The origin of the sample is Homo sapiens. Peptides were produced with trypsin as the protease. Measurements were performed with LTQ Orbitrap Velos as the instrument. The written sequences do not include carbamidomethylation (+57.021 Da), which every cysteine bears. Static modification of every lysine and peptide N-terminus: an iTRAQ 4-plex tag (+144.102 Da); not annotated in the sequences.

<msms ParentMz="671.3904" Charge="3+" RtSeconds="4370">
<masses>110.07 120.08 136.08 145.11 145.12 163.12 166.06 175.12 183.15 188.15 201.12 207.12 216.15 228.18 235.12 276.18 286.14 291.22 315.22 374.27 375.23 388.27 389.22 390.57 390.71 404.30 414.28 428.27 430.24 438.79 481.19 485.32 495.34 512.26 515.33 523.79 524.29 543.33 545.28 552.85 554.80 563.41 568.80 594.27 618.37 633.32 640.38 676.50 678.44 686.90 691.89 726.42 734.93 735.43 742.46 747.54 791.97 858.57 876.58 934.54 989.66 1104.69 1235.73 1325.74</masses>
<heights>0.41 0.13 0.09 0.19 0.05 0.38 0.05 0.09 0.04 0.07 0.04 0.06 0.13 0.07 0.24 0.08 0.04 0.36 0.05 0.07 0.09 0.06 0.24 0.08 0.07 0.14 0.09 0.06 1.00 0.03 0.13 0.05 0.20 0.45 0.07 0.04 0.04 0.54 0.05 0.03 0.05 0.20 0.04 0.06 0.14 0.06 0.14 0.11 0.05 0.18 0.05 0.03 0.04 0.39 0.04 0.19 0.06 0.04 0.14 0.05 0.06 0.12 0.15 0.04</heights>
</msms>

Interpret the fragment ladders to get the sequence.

The precursor ion (m/z 671.3904, charge 3+) has a neutral mass of 2011.149 Da.

y ladder (C-terminus first), start = water + proton (19.018):
y1 291.22: +272.20 = K(+144.10)
y2 563.41: +272.19 = K(+144.10)
y3 676.50: +113.09 = L/I
y4 747.54: +71.04 = A
y5 876.58: +129.04 = E
y6 989.66: +113.08 = L/I
y7 1104.69: +115.03 = D
y8 1235.73: +131.04 = M
The last y ion falls 776.43 short of MH+, which corresponds to a gap of unknown composition

b series, reading in from the N-terminus, initial value a proton (1.007):
b1 216.15: +215.14 = A with the terminal +144.10
b2 315.22: +99.07 = V
b3 430.24: +115.02 = D
b4 543.33: +113.09 = L/I
b5 640.38: +97.05 = P

Across the two ladders, b 640.38 to the complement of y 1235.73: 137.05 = H

The spectrum is assigned to AVDIPHMDIEALKK, calculated mass 2011.150 Da. These steps cannot tell L from I.

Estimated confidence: 99%
Labelled peaks: imm(H) 110.07, intact tag 145.11, a1 188.15, PH-28 internal 207.12, b1 216.15, PH internal 235.12, y1 291.22, b2 315.22, y4^2+ 374.27, b6^2+ 389.22, b3 430.24, y5^2+ 438.79, PHMD internal 481.19, y6^2+ 495.34, b8^2+ 512.26, a4 515.33, b4 543.33, y7^2+ 552.85, y2 563.41, b9^2+ 568.80, PHMDI internal 594.27, y8^2+ 618.37, b10^2+ 633.32, b5 640.38, y3 676.50, y9^2+ 686.90, y10-18^2+ 726.42, y10^2+ 735.43, y4 747.54, y11^2+ 791.97, y5-18 858.57, y5 876.58, y6 989.66, y7 1104.69, y8 1235.73